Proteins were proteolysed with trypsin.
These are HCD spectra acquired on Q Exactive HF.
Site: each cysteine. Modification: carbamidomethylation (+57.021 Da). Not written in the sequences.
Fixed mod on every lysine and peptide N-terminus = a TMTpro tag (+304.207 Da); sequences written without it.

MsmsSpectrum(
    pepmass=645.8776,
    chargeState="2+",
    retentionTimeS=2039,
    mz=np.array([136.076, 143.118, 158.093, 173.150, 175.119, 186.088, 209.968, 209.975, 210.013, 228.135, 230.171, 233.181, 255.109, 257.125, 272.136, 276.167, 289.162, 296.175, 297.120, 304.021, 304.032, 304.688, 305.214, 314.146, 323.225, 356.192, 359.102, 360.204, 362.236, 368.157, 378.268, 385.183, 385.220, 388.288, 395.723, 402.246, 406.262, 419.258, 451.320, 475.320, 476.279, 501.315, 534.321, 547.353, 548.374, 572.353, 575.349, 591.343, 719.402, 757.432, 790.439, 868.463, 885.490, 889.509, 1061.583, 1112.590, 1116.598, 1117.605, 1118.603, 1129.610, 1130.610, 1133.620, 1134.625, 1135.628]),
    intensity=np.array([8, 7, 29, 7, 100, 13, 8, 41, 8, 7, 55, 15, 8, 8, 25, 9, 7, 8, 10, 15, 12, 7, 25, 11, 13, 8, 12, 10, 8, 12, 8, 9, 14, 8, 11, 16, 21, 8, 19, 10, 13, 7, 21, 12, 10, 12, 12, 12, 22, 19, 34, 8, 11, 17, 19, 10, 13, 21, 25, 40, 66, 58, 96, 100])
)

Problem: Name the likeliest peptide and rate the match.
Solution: {"TQGQAVLNR": 0.99}

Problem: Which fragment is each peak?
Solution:
- y1 +R, 175.119
- y2 +N, 289.162
- y3 +L, 402.246
- y4 +V, 501.315
- y5 +A, 572.353
- y7 +GQ, 757.432
- y8 +Q, 885.490
- b1 +T, 406.262
- b2 +Q, 534.321
- b3 +G, 591.343
- b4 +Q, 719.402
- b5 +A, 790.439
- b6 +V, 889.509
- y1-NH3, 158.093
- y2-NH3, 272.136
- y3-NH3, 385.220
- y8-NH3, 868.463
- a1, 378.268
- internal GQA, 257.125
- internal QGQ, 314.146
- internal GQAV, 356.192
- internal QGQA, 385.183
- intact tag, 305.214

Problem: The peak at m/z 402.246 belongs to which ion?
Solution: m/z 402.246, ion y3, the last 3 residues (LNR), charge 1+.